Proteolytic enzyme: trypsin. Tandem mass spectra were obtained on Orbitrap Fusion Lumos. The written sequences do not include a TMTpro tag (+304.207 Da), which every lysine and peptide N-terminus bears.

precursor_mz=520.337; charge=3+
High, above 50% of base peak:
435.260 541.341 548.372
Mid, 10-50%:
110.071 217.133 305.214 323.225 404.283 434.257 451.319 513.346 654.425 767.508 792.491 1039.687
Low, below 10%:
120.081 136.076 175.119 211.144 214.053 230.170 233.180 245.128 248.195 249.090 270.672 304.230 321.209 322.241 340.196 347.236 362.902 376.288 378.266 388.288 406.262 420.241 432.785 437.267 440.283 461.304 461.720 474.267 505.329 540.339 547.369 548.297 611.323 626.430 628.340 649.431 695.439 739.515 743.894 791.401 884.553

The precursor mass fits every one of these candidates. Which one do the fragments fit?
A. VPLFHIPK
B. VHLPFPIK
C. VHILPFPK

Choice C (VHILPFPK).

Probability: 0.99
What each peak is:
y1	451.319
y2	548.372
y3	695.439
y4	792.491
b1	404.283
b2	541.341
b3	654.425
b4	767.508
b5 2+	432.785
a1	376.288
a2	513.346
a3	626.430
a4	739.515
int. LP	211.144
int. PF-CO	217.133
int. PF	245.128
H immonium	110.071
F immonium	120.081
whole tag	305.214